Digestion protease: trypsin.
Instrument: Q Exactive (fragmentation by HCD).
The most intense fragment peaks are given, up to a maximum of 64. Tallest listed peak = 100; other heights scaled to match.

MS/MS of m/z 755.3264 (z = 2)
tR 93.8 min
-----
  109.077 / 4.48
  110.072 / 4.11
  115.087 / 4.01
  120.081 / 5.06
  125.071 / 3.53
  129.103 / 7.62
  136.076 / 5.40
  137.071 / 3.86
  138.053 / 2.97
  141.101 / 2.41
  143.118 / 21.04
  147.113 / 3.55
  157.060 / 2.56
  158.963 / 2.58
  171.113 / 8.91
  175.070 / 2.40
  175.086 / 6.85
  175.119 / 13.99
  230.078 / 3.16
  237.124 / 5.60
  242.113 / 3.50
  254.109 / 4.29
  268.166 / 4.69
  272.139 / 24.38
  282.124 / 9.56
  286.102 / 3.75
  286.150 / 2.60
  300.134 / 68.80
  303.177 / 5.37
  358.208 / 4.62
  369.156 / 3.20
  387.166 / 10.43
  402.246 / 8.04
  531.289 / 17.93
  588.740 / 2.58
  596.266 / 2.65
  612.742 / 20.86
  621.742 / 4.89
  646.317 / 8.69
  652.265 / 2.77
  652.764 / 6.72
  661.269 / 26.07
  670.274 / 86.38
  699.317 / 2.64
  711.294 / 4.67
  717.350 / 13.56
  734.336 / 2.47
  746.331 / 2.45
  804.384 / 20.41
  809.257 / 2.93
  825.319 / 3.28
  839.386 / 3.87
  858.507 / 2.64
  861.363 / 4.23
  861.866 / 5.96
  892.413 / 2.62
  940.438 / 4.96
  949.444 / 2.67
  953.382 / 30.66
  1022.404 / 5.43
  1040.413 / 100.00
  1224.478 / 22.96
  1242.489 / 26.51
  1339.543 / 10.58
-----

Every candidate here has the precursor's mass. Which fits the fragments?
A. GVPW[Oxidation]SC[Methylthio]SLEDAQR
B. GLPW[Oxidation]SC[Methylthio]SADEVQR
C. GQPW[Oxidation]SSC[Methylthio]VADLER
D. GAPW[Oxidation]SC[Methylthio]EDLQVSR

GLPW[Oxidation]SC[Methylthio]SADEVQR (B). Looking at matched b and y ions, we get 2 for A, 15 for B, 1 for C and 1 for D.

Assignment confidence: high, 90%
Fragment matches:
| m/z | ion |
|---|---|
| 143.12 | a2+ |
| 171.11 | b2+ |
| 175.12 | y1+ |
| 268.17 | b3+ |
| 272.14 | internal-PW[Oxidation]-CO |
| 286.15 | y2-NH3+ |
| 300.13 | internal-PW[Oxidation] |
| 303.18 | y2+ |
| 369.16 | internal-PW[Oxidation]S-H2O |
| 387.17 | internal-PW[Oxidation]S |
| 402.25 | y3+ |
| 531.29 | y4+ |
| 612.74 | y10-H2O++ |
| 621.74 | y10++ |
| 646.32 | y5+ |
| 661.27 | y11-H2O++ |
| 670.27 | y11++ |
| 717.35 | y6+ |
| 804.38 | y7+ |
| 953.38 | y8+ |
| 1022.40 | y9-H2O+ |
| 1040.41 | y9+ |
| 1224.48 | y10-H2O+ |
| 1242.49 | y10+ |
| 1339.54 | y11+ |